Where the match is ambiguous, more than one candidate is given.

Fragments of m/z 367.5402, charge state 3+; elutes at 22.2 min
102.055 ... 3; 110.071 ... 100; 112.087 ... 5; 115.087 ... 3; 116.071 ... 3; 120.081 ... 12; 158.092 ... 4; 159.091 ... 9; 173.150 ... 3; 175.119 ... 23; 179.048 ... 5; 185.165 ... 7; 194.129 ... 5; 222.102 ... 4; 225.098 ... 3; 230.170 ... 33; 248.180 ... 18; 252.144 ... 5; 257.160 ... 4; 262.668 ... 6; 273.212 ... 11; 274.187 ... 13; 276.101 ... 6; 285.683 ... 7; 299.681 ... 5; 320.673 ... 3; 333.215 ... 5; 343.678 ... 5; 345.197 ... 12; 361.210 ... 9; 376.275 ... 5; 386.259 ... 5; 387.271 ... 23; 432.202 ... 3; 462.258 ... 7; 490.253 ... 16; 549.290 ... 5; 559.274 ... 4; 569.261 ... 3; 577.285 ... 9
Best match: [+229.1629]-MESHLVR
Conf.: near certain
Mass error: -2.1 ppm; Explained intensity: 66%; Precursor neutral mass: 1099.599 Da; Residues whose order the peaks leave open: none
Assignments: 175.119 = y1; 274.187 = y2; 387.271 = y3; 262.668 = y4++; 361.210 = b1; 490.253 = b2; 577.285 = b3; 158.092 = y1-NH3; 257.160 = y2-NH3; 559.274 = b3-H2O; 333.215 = a1; 462.258 = a2; 549.290 = a3; 225.098 = internal SH; 102.055 = Imm-E; 110.071 = Imm-H; 112.087 = Imm-R-NH3; 230.170 = whole tag

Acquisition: Digestion enzyme: trypsin. Mass spectrometer: Q Exactive. Fragmentation method: HCD.